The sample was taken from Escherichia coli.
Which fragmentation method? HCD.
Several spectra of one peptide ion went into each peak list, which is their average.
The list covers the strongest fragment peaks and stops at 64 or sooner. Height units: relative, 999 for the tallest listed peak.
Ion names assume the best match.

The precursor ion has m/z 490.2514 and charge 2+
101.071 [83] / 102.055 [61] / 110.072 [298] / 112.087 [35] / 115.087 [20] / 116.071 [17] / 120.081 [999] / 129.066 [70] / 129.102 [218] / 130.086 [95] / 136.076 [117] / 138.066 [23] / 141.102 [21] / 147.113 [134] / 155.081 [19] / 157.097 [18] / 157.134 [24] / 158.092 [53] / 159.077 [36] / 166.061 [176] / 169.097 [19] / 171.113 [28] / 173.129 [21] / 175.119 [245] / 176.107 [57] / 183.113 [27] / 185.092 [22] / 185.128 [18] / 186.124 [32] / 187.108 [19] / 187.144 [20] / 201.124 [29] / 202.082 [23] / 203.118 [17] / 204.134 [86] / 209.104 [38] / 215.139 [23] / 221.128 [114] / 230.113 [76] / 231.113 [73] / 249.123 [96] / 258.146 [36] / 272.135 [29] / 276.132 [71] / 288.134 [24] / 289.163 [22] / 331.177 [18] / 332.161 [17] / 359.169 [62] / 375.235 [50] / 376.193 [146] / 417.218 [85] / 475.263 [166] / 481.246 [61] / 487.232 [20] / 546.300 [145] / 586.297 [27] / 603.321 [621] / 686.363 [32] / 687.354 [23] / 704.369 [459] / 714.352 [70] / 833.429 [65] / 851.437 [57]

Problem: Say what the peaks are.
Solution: 120.081 = imm F; 603.321 = y6; 704.369 = y7; 175.119 = y1; 475.263 = y4; 376.193 = y3; 546.300 = y5; 221.128 = internal FT-CO; 249.123 = internal FT; 417.218 = y8-H2O²⁺; 101.071 = a2; 230.113 = internal TGA; 231.113 = internal FT-H2O; 276.132 = b3; 129.066 = b2; 833.429 = y8-H2O; 359.169 = b4-H2O; 481.246 = p-H2O²⁺; 851.437 = y8; 158.092 = y1-NH3; 159.077 = internal TG; 258.146 = internal AVS; 112.087 = imm R-NH3; 686.363 = y7-H2O; 272.135 = y2-NH3; 171.113 = internal AV; 586.297 = b7-H2O; 202.082 = internal SN; 289.163 = y2; 487.232 = b6-H2O; 187.108 = internal VS; 169.097 = internal VS-H2O

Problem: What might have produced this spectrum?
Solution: GAFTGAVSNR
Conf.: 0.99
Alternatives: none